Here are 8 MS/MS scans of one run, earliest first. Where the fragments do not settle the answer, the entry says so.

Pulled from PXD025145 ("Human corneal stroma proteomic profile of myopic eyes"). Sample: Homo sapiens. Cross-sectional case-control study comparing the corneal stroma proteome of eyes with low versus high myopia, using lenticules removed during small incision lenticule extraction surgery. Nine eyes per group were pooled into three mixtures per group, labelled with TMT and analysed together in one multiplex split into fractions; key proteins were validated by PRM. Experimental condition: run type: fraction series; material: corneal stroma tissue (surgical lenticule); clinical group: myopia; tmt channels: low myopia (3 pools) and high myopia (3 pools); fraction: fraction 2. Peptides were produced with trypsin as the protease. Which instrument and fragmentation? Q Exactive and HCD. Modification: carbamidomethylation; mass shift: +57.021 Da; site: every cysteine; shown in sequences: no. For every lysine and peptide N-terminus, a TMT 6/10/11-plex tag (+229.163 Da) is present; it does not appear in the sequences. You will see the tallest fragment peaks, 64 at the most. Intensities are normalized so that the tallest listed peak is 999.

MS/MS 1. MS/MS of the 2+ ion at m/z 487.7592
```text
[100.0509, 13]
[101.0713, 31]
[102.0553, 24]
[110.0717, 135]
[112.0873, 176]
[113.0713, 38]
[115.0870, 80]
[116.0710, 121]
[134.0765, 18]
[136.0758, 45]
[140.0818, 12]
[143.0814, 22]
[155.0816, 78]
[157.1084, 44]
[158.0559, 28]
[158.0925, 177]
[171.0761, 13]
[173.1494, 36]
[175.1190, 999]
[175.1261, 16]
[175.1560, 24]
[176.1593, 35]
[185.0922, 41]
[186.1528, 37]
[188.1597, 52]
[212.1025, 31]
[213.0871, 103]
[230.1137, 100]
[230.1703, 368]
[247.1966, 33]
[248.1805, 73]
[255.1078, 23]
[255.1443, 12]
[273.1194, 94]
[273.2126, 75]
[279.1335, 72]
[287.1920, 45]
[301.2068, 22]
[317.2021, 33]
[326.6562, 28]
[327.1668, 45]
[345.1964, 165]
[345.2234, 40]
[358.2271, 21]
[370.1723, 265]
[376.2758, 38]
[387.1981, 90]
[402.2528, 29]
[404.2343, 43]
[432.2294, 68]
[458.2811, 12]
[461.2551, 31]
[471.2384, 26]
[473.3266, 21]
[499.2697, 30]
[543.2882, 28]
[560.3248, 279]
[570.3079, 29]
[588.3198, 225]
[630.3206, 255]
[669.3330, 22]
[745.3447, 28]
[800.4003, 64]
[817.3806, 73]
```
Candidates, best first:
* DSGVPDR (fair, 70%)
Peak labels:
R-NH3 immonium	112.0873
y1-H2O	157.1084
y1-NH3	158.0925
y1	175.1190
internal PD-CO	185.0922
internal PD	213.0871
whole tag	230.1703
y2-NH3	273.1194
a1	317.2021
b1	345.1964
y3-NH3	370.1723
y3	387.1981
a2	404.2343
b2	432.2294
a3	461.2551
b3-H2O	471.2384
y5	543.2882
a4	560.3248
b4-H2O	570.3079
b4	588.3198
y6	630.3206
b6	800.4003

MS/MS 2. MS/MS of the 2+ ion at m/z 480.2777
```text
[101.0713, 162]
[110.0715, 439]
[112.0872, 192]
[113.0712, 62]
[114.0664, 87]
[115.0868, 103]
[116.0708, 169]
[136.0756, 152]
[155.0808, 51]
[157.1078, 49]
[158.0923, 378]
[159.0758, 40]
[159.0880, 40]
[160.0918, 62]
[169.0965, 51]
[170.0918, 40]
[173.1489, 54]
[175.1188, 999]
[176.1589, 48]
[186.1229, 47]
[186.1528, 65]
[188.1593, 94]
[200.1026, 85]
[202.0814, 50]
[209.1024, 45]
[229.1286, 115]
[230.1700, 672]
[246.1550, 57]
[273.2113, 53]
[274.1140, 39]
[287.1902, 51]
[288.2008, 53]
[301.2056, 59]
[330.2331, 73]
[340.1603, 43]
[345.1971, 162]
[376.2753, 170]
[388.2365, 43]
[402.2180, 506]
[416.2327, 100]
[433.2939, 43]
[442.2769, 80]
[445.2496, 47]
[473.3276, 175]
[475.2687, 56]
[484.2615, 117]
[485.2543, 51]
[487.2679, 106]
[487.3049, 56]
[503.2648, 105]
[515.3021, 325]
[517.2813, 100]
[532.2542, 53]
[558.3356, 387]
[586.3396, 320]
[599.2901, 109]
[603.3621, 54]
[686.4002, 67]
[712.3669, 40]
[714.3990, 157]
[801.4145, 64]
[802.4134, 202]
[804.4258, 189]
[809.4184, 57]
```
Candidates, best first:
* GDIAQAR (firm, 99%)
Calculated monoisotopic mass: 958.5399 Da
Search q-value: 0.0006
Peak labels:
Q immonium	101.0713
R-NH3 immonium	112.0872
y1-H2O	157.1078
y1-NH3	158.0923
y1	175.1188
y2-NH3	229.1286
whole tag	230.1700
y2	246.1550
b1	287.1902
b2	402.2180
y4	445.2496
a3	487.3049
b3	515.3021
y5	558.3356
b4	586.3396
a5	686.4002
b5	714.3990

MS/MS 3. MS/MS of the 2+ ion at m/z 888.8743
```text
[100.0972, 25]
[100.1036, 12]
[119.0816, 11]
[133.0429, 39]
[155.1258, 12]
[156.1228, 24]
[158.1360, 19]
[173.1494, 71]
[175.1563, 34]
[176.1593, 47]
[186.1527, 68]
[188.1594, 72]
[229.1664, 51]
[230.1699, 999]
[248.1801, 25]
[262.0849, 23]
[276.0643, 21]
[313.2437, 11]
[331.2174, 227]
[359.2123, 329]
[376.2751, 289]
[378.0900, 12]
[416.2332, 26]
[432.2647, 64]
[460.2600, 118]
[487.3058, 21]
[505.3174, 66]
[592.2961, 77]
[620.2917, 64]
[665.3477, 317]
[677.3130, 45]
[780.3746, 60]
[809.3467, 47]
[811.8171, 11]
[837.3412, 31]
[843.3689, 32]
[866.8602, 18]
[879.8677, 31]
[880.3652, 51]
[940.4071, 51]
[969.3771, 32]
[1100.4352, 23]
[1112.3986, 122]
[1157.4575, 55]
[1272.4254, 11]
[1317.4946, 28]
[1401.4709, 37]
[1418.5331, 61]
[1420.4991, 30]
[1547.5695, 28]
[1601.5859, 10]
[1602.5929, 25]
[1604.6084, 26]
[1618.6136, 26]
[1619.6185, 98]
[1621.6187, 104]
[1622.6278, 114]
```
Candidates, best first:
* ETCGCCDCEK (firm, 99%)
Calculated monoisotopic mass: 1775.7353 Da
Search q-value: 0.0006
Peak labels:
C(cam) immonium	133.0429
whole tag	230.1699
internal TC	262.0849
internal CD	276.0643
a1	331.2174
b1	359.2123
y1	376.2751
internal CGC	378.0900
a2	432.2647
b2	460.2600
y2-H2O	487.3058
y2	505.3174
a3	592.2961
b3	620.2917
y3	665.3477
b4	677.3130
y4	780.3746
a5	809.3467
b5	837.3412
precursor-H2O++	879.8677
precursor-NH3++	880.3652
y5	940.4071
y6	1100.4352
b7	1112.3986
y7	1157.4575
b8	1272.4254
y8	1317.4946
b9	1401.4709
y9	1418.5331

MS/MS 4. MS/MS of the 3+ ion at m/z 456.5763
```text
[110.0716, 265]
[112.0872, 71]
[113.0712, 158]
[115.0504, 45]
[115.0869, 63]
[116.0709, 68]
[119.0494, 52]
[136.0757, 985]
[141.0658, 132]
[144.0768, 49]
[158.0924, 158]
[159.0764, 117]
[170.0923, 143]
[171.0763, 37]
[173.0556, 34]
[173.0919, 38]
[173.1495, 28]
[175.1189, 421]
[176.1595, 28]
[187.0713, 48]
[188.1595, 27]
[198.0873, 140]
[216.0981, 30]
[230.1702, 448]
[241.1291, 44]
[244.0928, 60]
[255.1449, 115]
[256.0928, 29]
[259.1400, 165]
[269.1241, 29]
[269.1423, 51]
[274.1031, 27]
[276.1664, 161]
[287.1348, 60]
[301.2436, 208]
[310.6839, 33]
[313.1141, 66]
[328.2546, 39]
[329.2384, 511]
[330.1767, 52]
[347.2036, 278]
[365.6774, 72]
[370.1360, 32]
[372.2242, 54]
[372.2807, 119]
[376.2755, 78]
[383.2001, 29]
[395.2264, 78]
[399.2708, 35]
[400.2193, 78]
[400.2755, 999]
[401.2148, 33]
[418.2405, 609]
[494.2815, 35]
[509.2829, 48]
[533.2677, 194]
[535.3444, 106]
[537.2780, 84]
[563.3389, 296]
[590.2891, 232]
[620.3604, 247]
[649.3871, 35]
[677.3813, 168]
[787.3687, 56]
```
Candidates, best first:
* VAYGGTGDAATR (firm, 99%)
Calculated monoisotopic mass: 1366.7044 Da
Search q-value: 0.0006
Peak labels:
R-NH3 immonium	112.0872
internal GG	115.0504
Y immonium	136.0757
internal GT-H2O	141.0658
y1-NH3	158.0924
internal GT	159.0764
internal GD	173.0556
internal AT	173.0919
y1	175.1189
internal DA	187.0713
internal GGT-H2O	198.0873
internal GGT	216.0981
whole tag	230.1702
internal GDA	244.0928
internal TGD-H2O	256.0928
y2-NH3	259.1400
internal TGD	274.1031
y2	276.1664
y6-NH3++	287.1348
a1	301.2436
b1	329.2384
y3-NH3	330.1767
y3	347.2036
y8-H2O++	365.6774
a2	372.2807
b2	400.2755
y4-NH3	401.2148
y4	418.2405
y5	533.2677
a3	535.3444
b3	563.3389
y6	590.2891
b4	620.3604
a5	649.3871
b5	677.3813
y9-H2O	787.3687

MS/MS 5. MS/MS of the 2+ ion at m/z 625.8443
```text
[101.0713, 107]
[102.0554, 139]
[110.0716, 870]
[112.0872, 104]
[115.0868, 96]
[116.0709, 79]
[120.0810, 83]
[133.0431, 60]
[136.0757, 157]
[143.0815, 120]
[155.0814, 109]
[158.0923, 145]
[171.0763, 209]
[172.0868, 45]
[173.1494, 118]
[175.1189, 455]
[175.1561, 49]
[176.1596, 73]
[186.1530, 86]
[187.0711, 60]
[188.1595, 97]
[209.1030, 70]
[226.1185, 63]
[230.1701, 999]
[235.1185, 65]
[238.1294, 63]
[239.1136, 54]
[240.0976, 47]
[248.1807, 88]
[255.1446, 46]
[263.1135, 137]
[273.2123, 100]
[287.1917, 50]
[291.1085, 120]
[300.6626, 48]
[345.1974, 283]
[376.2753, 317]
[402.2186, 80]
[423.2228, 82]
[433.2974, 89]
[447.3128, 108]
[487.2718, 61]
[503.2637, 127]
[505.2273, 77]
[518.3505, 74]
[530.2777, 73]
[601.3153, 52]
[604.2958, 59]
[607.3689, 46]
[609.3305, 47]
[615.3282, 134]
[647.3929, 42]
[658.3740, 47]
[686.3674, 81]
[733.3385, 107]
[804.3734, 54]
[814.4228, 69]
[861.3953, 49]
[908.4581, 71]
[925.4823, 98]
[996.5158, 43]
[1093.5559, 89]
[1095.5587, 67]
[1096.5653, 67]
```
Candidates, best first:
* DCVEAAK (good, 90%)
Calculated monoisotopic mass: 1249.6742 Da
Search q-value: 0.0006
Peak labels:
E immonium	102.0554
C(cam) immonium	133.0431
whole tag	230.1701
b1	345.1974
y1	376.2753
y2	447.3128
b2	505.2273
y3	518.3505
b3	604.2958
y4	647.3929
b4	733.3385
b5	804.3734

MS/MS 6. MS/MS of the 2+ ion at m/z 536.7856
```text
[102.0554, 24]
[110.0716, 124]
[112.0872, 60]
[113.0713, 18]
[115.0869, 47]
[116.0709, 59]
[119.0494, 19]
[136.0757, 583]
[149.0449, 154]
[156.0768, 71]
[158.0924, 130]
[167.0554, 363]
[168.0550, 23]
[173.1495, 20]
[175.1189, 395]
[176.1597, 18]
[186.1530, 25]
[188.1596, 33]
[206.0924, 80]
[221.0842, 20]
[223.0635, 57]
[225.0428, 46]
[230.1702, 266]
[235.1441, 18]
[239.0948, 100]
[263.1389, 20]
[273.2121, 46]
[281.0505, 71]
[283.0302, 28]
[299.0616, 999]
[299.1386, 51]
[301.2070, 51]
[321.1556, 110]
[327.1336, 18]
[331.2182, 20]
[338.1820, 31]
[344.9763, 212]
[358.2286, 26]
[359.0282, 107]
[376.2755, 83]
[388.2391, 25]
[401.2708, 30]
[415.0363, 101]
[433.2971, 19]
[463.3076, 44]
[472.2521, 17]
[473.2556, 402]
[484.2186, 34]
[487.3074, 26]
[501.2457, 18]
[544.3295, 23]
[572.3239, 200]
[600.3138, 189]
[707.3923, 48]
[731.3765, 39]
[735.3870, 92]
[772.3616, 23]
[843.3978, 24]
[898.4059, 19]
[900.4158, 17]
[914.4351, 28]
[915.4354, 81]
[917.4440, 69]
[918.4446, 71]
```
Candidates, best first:
* AGDVYYR (firm, 99%)
Calculated monoisotopic mass: 1071.5552 Da
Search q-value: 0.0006
Peak labels:
R-NH3 immonium	112.0872
Y immonium	136.0757
y1-NH3	158.0924
y1	175.1189
whole tag	230.1702
a1	273.2121
b1	301.2070
y2-NH3	321.1556
y2	338.1820
b2	358.2286
b3	473.2556
y3-NH3	484.2186
y3	501.2457
a4	544.3295
b4	572.3239
y4	600.3138
a5	707.3923
b5	735.3870
y6	772.3616

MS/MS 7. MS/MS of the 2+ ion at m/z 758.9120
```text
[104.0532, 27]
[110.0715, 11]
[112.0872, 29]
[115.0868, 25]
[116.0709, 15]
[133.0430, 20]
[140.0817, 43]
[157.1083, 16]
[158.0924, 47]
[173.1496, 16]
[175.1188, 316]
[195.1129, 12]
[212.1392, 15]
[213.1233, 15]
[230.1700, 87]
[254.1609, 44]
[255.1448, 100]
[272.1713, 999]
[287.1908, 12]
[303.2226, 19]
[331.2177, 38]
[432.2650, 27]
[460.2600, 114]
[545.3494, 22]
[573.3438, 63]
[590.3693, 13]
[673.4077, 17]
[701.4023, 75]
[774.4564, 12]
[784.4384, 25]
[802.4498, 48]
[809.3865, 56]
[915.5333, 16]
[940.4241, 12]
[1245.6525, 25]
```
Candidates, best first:
* TELQTITNDPR (firm, 99%)
Calculated monoisotopic mass: 1515.8096 Da
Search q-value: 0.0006
Peak labels:
R-NH3 immonium	112.0872
y1-H2O	157.1083
y1-NH3	158.0924
y1	175.1188
whole tag	230.1700
y2-H2O	254.1609
y2-NH3	255.1448
y2	272.1713
a1	303.2226
b1	331.2177
a2	432.2650
b2	460.2600
a3	545.3494
b3	573.3438
a4	673.4077
b4	701.4023
a5	774.4564
b5-H2O	784.4384
b5	802.4498
b6	915.5333
b9	1245.6525

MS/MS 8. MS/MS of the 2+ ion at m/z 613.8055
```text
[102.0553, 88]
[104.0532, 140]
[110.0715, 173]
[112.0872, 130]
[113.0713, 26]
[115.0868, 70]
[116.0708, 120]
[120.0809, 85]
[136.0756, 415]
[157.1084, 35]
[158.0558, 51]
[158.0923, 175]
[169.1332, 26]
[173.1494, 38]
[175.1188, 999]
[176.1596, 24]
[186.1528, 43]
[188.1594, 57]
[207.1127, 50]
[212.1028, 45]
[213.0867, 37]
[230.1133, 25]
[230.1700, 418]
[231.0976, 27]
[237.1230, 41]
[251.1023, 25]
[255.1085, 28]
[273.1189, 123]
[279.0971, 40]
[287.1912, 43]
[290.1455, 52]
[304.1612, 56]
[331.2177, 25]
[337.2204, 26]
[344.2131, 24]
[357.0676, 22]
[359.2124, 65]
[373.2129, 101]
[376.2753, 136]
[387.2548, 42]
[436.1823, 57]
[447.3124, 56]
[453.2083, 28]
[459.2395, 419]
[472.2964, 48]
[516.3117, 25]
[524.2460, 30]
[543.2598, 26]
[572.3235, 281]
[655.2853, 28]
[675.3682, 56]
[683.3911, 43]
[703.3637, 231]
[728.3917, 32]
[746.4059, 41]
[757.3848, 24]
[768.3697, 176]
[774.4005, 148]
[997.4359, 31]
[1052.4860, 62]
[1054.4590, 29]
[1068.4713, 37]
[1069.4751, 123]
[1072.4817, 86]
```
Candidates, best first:
* GGDLMAYDR (firm, 99%)
Calculated monoisotopic mass: 1225.5964 Da
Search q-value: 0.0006
Peak labels:
M immonium	104.0532
R-NH3 immonium	112.0872
Y immonium	136.0756
y1-H2O	157.1084
y1-NH3	158.0923
y1	175.1188
whole tag	230.1700
internal YD-CO	251.1023
y2-NH3	273.1189
internal YD	279.0971
b1	287.1912
y2	290.1455
b2	344.2131
y3-NH3	436.1823
y3	453.2083
b3	459.2395
y4	524.2460
b4	572.3235
y5	655.2853
a5	675.3682
b5	703.3637
a6	746.4059
y6	768.3697
b6	774.4005
b8	1052.4860